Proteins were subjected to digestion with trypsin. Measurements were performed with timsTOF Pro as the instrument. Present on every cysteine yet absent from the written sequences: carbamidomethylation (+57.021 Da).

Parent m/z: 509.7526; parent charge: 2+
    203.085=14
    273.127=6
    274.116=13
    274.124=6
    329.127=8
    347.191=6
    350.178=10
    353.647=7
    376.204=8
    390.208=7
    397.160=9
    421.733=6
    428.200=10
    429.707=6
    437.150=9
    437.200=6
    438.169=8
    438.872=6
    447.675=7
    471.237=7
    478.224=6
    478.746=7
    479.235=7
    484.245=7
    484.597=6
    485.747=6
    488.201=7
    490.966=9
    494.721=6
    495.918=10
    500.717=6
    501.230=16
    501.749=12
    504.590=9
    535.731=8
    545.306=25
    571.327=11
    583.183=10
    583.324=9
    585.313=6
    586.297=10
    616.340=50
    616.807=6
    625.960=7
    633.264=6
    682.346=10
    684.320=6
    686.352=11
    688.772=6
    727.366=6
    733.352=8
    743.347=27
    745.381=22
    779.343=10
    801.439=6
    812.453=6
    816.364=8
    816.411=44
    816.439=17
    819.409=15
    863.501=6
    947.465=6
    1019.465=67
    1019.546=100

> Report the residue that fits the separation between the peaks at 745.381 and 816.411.
The separation is 71.030, consistent with alanine (A) at residue mass 71.037.

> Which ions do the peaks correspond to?
| m/z | ion |
|---|---|
| 203.085 | b2 |
| 274.124 | b3 |
| 501.230 | p-NH3^2 |
| 545.306 | y5 |
| 616.340 | y6 |
| 727.366 | y7-H2O |
| 745.381 | y7 |
| 816.411 | y8 |
| 947.465 | y9 |

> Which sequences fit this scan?
AMAEAGLEAR (0.99)

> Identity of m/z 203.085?
That peak, m/z 203.085, is b2: the first 2 residues (AM), charge 1+.

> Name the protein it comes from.
Acetylglutamate kinase (argB, B2URE3), residues 75 to 84.

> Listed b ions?
b2 and b3.